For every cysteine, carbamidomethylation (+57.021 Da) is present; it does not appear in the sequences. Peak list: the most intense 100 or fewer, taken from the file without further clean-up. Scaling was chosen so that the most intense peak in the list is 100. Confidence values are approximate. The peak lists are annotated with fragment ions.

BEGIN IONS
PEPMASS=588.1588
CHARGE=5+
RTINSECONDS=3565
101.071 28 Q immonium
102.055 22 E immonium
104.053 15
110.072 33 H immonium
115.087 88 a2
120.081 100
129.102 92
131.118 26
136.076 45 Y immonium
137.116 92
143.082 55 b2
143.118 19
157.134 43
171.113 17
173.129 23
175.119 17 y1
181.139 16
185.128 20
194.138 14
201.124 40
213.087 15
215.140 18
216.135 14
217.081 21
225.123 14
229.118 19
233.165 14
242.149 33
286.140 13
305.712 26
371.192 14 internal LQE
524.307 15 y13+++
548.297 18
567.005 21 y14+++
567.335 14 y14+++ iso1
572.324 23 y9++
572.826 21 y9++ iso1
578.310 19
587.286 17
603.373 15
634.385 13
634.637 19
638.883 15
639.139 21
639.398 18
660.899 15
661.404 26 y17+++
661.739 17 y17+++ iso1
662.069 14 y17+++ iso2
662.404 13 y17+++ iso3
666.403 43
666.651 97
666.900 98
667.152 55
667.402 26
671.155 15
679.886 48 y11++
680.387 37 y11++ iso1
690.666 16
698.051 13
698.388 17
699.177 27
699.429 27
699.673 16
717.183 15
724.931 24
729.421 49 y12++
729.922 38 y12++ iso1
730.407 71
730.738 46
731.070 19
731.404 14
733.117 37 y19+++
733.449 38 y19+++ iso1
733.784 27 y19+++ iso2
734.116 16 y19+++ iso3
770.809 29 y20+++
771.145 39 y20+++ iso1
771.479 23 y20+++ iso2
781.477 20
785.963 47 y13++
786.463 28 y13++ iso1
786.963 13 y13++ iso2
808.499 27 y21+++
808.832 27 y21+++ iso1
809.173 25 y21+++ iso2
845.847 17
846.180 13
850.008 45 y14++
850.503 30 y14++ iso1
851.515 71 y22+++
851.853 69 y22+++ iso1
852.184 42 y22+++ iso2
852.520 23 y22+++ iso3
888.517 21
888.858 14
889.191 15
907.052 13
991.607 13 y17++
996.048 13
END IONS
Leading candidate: AALQELLSKGLIKLVSKHRAQVIYTR selected as M+1
Chance of being right: 0.90
Calculated monoisotopic mass: 2934.7495 Da | Share of listed intensity explained: 44% | Source protein: Small ribosomal subunit protein eS25 (RPS25, P62851) | Protein positions: 86-111 | Order not shown by the fragments: L3-Q4, S8-K9, G10-I12, S16-K17, H18-T25

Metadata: The sample derives from Homo sapiens. The sample: strain: MCF-7; material: cell lysate; method: SILAC, Q Exactive; silac pair: MCF-7 vs MCF-7 control. Proteolysis was carried out with trypsin. The fragments were produced by HCD.